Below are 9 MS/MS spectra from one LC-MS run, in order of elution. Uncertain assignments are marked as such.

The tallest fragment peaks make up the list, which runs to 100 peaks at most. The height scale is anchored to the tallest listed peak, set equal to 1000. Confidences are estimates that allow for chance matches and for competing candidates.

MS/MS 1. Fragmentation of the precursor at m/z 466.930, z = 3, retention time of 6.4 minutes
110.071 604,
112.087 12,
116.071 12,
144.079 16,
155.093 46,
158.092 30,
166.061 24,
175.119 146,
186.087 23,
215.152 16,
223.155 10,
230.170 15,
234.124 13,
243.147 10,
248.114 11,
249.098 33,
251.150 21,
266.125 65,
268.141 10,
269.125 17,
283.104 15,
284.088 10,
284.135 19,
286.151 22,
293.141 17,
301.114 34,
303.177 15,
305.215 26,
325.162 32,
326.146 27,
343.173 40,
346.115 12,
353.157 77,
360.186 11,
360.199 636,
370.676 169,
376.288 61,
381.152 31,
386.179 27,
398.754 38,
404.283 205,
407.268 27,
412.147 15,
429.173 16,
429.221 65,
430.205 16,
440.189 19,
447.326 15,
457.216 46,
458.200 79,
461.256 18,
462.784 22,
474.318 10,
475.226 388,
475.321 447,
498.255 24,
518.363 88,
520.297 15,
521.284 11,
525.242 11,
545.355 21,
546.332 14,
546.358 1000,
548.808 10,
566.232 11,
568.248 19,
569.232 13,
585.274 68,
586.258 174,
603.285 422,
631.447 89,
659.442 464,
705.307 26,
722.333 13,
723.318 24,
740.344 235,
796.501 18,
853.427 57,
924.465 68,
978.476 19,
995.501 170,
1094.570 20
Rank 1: [TMTpro]-VAAIHQN[Deamidated]GQR, 99%
Modified residues: a TMTpro tag on the N-terminus and deamidation on N7
Explained intensity: 88%
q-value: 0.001
Organism: Saccharomyces cerevisiae
Residues the ladder does not order: none
Peak annotations: {"175.119": "y1+ +R", "303.177": "y2+ +Q", "360.199": "y3+ +G", "475.226": "y4+ +N[Deamidated]", "603.285": "y5+ +Q", "740.344": "y6+ +H", "370.676": "y6++", "853.427": "y7+ +I", "924.465": "y8+ +A", "995.501": "y9+ +A", "498.255": "y9++", "404.283": "b1+ +[TMTpro]-V", "475.321": "b2+ +A", "546.358": "b3+ +A", "659.442": "b4+ +I", "796.501": "b5+ +H", "398.754": "b5++", "462.784": "b6++ +Q", "520.297": "b7++ +N[Deamidated]", "548.808": "b8++ +G", "158.092": "y1-NH3+", "286.151": "y2-NH3+", "343.173": "y3-NH3+", "457.216": "y4-H2O+", "458.200": "y4-NH3+", "586.258": "y5-NH3+", "723.318": "y6-NH3+", "978.476": "y9-NH3+", "376.288": "a1+", "447.326": "a2+", "518.363": "a3+", "631.447": "a4+", "461.256": "parent-NH3+++", "186.087": "GQ internal", "223.155": "IH-CO internal", "251.150": "IH internal", "266.125": "HQ internal", "301.114": "QN[Deamidated]G internal", "381.152": "HQN[Deamidated] internal", "429.173": "QN[Deamidated]GQ internal", "110.071": "immonium H", "112.087": "immonium R-NH3", "305.215": "whole tag"}

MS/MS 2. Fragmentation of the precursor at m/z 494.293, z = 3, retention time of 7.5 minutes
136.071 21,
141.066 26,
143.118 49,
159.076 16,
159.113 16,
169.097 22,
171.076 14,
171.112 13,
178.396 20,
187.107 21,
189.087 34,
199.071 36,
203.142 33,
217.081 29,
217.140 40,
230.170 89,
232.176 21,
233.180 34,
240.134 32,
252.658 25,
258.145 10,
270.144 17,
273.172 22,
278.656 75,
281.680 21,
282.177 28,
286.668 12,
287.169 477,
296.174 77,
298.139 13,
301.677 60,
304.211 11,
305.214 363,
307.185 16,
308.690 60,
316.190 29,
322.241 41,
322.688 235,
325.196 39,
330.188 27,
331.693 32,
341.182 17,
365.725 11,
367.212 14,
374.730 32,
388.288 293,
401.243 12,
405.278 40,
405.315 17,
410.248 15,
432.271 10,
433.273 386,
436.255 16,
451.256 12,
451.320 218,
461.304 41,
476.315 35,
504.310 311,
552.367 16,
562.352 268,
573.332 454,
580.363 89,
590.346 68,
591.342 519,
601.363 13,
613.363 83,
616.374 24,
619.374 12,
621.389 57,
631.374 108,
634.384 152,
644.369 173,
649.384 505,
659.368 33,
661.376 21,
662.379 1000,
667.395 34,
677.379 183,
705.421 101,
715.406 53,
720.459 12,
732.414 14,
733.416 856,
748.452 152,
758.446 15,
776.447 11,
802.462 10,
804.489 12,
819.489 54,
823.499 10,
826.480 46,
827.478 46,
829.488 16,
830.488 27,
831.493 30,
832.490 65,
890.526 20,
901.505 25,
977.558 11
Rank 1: [TMTpro]-QASAAVS[Dehydrated]EK[TMTpro], 85%
Modified residues: a TMTpro tag on the N-terminus, dehydration on S7 and a TMTpro tag on K9
Explained intensity: 70%
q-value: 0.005
Organism: Saccharomyces cerevisiae
Residues the ladder does not order: none
Peak annotations: {"451.320": "y1+ +K[TMTpro]", "580.363": "y2+ +E", "649.384": "y3+ +S[Dehydrated]", "325.196": "y3++", "748.452": "y4+ +V", "374.730": "y4++", "819.489": "y5+ +A", "410.248": "y5++", "890.526": "y6+ +A", "977.558": "y7+ +S", "433.273": "b1+ +[TMTpro]-Q", "504.310": "b2+ +A", "591.342": "b3+ +S", "662.379": "b4+ +A", "733.416": "b5+ +A", "832.490": "b6+ +V", "901.505": "b7+ +S[Dehydrated]", "562.352": "y2-H2O+", "281.680": "y2-H2O++", "631.374": "y3-H2O+", "316.190": "y3-H2O++", "365.725": "y4-H2O++", "802.462": "y5-NH3+", "401.243": "y5-H2O++", "573.332": "b3-H2O+", "644.369": "b4-H2O+", "715.406": "b5-H2O+", "405.278": "a1+", "476.315": "a2+", "634.384": "a4+", "705.421": "a5+", "804.489": "a6+", "141.066": "AS-H2O internal", "143.118": "AV-CO internal", "159.076": "AS internal", "169.097": "VS[Dehydrated] internal", "171.076": "S[Dehydrated]E-CO internal", "171.112": "AV internal", "199.071": "S[Dehydrated]E internal", "240.134": "AVS[Dehydrated] internal", "298.139": "VS[Dehydrated]E internal", "305.214": "whole tag"}

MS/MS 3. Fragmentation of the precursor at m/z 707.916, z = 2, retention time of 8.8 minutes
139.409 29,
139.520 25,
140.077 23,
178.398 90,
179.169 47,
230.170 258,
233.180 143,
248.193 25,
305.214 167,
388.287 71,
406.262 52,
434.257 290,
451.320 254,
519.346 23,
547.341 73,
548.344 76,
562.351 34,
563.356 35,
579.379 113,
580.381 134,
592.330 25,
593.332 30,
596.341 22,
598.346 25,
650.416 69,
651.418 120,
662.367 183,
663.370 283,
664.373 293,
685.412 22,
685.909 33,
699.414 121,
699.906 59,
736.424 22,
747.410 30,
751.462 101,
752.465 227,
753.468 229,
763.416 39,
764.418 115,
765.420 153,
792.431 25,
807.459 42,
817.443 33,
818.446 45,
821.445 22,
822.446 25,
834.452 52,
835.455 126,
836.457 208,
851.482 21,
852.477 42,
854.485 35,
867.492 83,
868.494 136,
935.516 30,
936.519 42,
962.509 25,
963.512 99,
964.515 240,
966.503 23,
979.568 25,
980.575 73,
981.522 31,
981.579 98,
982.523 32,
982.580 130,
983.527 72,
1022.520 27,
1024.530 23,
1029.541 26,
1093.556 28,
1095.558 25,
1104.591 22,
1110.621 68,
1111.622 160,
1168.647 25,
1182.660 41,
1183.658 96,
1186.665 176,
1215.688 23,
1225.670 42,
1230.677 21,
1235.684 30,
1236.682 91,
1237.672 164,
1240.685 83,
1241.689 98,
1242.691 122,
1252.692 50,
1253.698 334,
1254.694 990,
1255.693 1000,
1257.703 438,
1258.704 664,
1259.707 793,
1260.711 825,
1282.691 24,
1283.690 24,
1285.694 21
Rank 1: [TMTpro]-ELDTAQK[TMTpro] at M+2, 85%
Modified residues: a TMTpro tag on the N-terminus and a TMTpro tag on K7
Explained intensity: 32%
Residues the ladder does not order: none
Peak annotations: {"451.320": "y1+ +K[TMTpro]", "579.379": "y2+ +Q", "650.416": "y3+ +A", "751.462": "y4+ +T", "979.568": "y6+ +LD", "434.257": "b1+ +[TMTpro]-E", "547.341": "b2+ +L", "662.367": "b3+ +D", "763.416": "b4+ +T", "834.452": "b5+ +A", "962.509": "b6+ +Q", "562.351": "y2-NH3+", "406.262": "a1+", "519.346": "a2+", "305.214": "whole tag", "548.344": "b2+ iso1", "563.356": "y2-NH3+ iso1", "580.381": "y2+ iso1", "651.418": "y3+ iso1", "663.370": "b3+ iso1", "664.373": "b3+ iso2", "752.465": "y4+ iso1", "753.468": "y4+ iso2", "764.418": "b4+ iso1", "765.420": "b4+ iso2", "835.455": "b5+ iso1", "836.457": "b5+ iso2", "963.512": "b6+ iso1", "964.515": "b6+ iso2", "980.575": "y6+ iso1", "981.579": "y6+ iso2"}

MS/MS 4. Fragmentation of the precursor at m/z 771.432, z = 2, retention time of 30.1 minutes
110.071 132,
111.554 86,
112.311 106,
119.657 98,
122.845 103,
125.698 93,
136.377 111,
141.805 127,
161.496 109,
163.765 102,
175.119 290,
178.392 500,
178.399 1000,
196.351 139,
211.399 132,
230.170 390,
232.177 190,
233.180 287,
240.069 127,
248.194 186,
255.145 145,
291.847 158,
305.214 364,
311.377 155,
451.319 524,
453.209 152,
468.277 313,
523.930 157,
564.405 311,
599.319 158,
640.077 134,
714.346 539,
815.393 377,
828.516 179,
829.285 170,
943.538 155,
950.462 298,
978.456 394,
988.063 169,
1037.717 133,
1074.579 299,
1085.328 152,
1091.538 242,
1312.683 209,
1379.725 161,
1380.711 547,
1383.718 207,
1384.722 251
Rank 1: [TMTpro]-YMDTYLK[TMTpro], 99%
Modified residues: a TMTpro tag on the N-terminus and a TMTpro tag on K7
Explained intensity: 37%
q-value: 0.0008
Organism: Saccharomyces cerevisiae
Residues the ladder does not order: none
Peak annotations: {"451.319": "y1+ +K[TMTpro]", "564.405": "y2+ +L", "828.516": "y4+ +TY", "943.538": "y5+ +D", "1074.579": "y6+ +M", "468.277": "b1+ +[TMTpro]-Y", "599.319": "b2+ +M", "714.346": "b3+ +D", "815.393": "b4+ +T", "978.456": "b5+ +Y", "1091.538": "b6+ +L", "950.462": "a5+", "305.214": "whole tag"}

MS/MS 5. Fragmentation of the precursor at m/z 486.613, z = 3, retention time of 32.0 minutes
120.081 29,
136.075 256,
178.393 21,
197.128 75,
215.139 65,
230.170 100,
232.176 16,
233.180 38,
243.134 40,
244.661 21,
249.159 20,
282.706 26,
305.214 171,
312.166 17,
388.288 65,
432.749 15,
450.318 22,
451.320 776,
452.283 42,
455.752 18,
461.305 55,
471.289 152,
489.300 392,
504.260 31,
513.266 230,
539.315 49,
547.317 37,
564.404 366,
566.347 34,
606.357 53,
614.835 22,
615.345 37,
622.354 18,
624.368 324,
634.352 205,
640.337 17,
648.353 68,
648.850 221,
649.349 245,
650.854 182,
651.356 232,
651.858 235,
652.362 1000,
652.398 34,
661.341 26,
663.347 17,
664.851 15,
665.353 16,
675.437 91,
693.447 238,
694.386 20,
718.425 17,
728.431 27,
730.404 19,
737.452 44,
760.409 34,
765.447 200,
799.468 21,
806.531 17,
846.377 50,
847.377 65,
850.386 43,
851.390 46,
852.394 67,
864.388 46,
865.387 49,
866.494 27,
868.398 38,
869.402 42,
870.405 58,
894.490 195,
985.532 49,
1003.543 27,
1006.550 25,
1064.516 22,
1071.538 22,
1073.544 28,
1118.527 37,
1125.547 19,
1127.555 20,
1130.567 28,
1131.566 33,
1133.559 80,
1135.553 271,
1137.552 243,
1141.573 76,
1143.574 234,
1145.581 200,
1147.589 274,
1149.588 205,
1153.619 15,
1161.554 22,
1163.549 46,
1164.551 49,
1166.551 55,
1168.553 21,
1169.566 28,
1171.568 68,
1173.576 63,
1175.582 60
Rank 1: [TMTpro]-FYIAADK[TMTpro], carrying a sodium ion in place of a proton (+21.982 Da) at an undetermined site, 40%
Peak annotations: {"451.320": "y1+ +K[TMTpro]", "730.404": "y4+ +AAD[Cation:Na]", "1006.550": "y6+ +YI", "452.283": "b1+ +[TMTpro]-F", "615.345": "b2+ +Y", "728.431": "b3+ +I", "799.468": "b4+ +A", "120.081": "immonium F", "136.075": "immonium Y", "305.214": "whole tag"}

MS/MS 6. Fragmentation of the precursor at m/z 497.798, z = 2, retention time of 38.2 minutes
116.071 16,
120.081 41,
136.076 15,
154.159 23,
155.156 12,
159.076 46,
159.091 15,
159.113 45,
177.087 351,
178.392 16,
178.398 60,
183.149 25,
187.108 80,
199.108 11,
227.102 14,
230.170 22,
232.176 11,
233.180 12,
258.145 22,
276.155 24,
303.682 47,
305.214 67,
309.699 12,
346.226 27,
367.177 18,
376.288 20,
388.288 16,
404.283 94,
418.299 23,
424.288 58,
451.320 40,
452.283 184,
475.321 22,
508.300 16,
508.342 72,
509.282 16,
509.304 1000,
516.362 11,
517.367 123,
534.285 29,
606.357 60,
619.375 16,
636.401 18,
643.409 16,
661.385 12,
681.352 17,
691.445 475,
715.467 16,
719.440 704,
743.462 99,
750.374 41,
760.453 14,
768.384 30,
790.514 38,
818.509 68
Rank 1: [TMTpro]-FGPIVSA, 95%
Modified residues: a TMTpro tag on the N-terminus
Explained intensity: 75%
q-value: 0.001
Organism: Saccharomyces cerevisiae
Residues the ladder does not order: S6-A7
Peak annotations: {"177.087": "y2+ +SA", "276.155": "y3+ +V", "452.283": "b1+ +[TMTpro]-F", "509.304": "b2+ +G", "606.357": "b3+ +P", "719.440": "b4+ +I", "818.509": "b5+ +V", "159.076": "y2-H2O+", "258.145": "y3-H2O+", "424.288": "a1+", "691.445": "a4+", "790.514": "a5+", "159.113": "VS-CO internal", "187.108": "VS internal", "120.081": "immonium F", "305.214": "whole tag"}

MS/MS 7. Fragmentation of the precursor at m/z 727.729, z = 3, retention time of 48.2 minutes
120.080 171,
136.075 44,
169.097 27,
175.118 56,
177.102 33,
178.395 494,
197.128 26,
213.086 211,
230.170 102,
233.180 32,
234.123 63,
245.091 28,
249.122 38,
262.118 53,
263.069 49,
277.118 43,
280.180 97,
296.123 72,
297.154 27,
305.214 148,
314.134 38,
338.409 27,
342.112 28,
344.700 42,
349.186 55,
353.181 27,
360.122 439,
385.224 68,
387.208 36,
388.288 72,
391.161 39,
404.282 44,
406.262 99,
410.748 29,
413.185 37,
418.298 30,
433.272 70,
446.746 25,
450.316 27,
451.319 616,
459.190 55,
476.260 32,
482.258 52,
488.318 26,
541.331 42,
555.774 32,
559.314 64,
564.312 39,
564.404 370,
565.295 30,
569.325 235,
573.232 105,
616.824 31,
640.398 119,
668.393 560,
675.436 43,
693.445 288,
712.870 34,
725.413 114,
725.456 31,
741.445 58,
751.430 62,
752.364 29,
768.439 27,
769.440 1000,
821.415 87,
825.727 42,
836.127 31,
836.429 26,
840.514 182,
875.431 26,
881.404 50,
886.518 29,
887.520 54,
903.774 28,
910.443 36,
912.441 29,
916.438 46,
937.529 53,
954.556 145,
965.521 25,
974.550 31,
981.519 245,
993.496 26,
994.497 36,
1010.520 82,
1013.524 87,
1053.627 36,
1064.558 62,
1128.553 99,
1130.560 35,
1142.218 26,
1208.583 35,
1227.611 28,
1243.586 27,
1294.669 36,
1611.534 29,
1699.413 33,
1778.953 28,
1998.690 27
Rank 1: [TMTpro]-TYVTPDM[Oxidation]VNFELK[TMTpro], 99%
Modified residues: a TMTpro tag on the N-terminus, oxidation on M7 and a TMTpro tag on K13
Explained intensity: 65%
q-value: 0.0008
Organism: Saccharomyces cerevisiae
Residues the ladder does not order: P5-D6
Peak annotations: {"451.319": "y1+ +K[TMTpro]", "564.404": "y2+ +L", "693.445": "y3+ +E", "840.514": "y4+ +F", "954.556": "y5+ +N", "1053.627": "y6+ +V", "406.262": "b1+ +[TMTpro]-T", "569.325": "b2+ +Y", "668.393": "b3+ +V", "769.440": "b4+ +T", "981.519": "b6+ +PD", "1128.553": "b7+ +M[Oxidation]", "675.436": "y3-H2O+", "937.529": "y5-NH3+", "751.430": "b4-H2O+", "1064.558": "b7-CH4SO+", "541.331": "a2+", "640.398": "a3+", "741.445": "a4+", "213.086": "PD internal", "234.123": "NF-CO internal", "249.122": "FE-CO internal", "262.118": "NF internal", "263.069": "DM[Oxidation] internal", "277.118": "FE internal", "296.123": "TPD-H2O internal", "314.134": "TPD internal", "360.122": "PDM[Oxidation] internal", "391.161": "NFE internal", "459.190": "PDM[Oxidation]V internal", "573.232": "PDM[Oxidation]VN internal", "120.080": "immonium F", "136.075": "immonium Y", "305.214": "whole tag"}

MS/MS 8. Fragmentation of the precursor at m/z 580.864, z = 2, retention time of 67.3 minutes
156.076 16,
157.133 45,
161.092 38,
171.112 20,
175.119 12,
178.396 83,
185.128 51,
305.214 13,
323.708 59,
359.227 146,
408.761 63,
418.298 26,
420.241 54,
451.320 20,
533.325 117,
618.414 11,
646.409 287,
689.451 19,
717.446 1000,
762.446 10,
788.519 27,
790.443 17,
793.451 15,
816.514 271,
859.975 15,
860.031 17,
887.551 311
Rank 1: [TMTpro]-DLLAVAIAA, 99%
Modified residues: a TMTpro tag on the N-terminus
Explained intensity: 82%
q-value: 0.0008
Organism: Saccharomyces cerevisiae
Residues the ladder does not order: none
Peak annotations: {"161.092": "y2+ +AA", "420.241": "b1+ +[TMTpro]-D", "533.325": "b2+ +L", "646.409": "b3+ +L", "717.446": "b4+ +A", "816.514": "b5+ +V", "887.551": "b6+ +A", "618.414": "a3+", "689.451": "a4+", "788.519": "a5+", "157.133": "LA-CO internal", "171.112": "AV internal", "185.128": "LA internal", "305.214": "whole tag"}

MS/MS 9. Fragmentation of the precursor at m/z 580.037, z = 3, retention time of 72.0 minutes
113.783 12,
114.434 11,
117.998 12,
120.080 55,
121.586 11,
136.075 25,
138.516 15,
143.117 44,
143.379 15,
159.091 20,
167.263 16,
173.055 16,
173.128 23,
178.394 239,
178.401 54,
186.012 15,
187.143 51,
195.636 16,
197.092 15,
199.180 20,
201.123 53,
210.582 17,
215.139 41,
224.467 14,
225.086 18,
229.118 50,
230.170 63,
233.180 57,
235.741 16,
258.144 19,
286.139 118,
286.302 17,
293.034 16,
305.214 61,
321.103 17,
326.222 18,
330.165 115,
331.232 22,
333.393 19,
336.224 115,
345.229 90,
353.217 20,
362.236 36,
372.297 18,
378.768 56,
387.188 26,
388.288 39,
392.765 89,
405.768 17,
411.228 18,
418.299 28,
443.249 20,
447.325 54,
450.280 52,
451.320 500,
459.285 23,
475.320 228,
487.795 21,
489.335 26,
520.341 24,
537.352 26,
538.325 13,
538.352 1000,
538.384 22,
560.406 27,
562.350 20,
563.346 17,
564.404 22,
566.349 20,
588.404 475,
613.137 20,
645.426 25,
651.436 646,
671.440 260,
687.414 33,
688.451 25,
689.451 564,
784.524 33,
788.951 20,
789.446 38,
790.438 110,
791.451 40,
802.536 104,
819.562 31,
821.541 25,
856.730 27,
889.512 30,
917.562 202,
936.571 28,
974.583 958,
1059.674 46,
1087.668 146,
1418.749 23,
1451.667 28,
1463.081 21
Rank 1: [TMTpro]-GLLTLDGIISK[TMTpro], 99%
Modified residues: a TMTpro tag on the N-terminus and a TMTpro tag on K11
Explained intensity: 74%
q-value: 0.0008
Organism: Saccharomyces cerevisiae
Residues the ladder does not order: none
Peak annotations: {"451.320": "y1+ +K[TMTpro]", "538.352": "y2+ +S", "651.436": "y3+ +I", "326.222": "y3++", "821.541": "y5+ +GI", "936.571": "y6+ +D", "362.236": "b1+ +[TMTpro]-G", "475.320": "b2+ +L", "588.404": "b3+ +L", "689.451": "b4+ +T", "802.536": "b5+ +L", "917.562": "b6+ +D", "974.583": "b7+ +G", "1087.668": "b8+ +I", "520.341": "y2-H2O+", "671.440": "b4-H2O+", "784.524": "b5-H2O+", "447.325": "a2+", "560.406": "a3+", "1059.674": "a8+", "173.055": "DG internal", "173.128": "IS-CO internal", "187.143": "LT-CO internal", "201.123": "IS internal", "215.139": "LT internal", "229.118": "LD internal", "286.139": "LDG internal", "330.165": "TLD internal", "387.188": "TLDG internal", "443.249": "LTLD internal", "305.214": "whole tag"}

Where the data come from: This one is from Saccharomyces cerevisiae. Cells harvested by centrifugation, rinsed with 20% TCA, digested, TMT-labelled and multiplexed; proteome and phosphopeptide-enriched fractions analysed on Orbitrap Fusion Lumos and Orbitrap Eclipse. Sample conditions: strain: W303; material: cells; genotype: wild type; medium: YEPD (yeast extract, peptone, glucose); method: TMT isobaric labelling. Digestion: trypsin. Acquired with HCD fragmentation.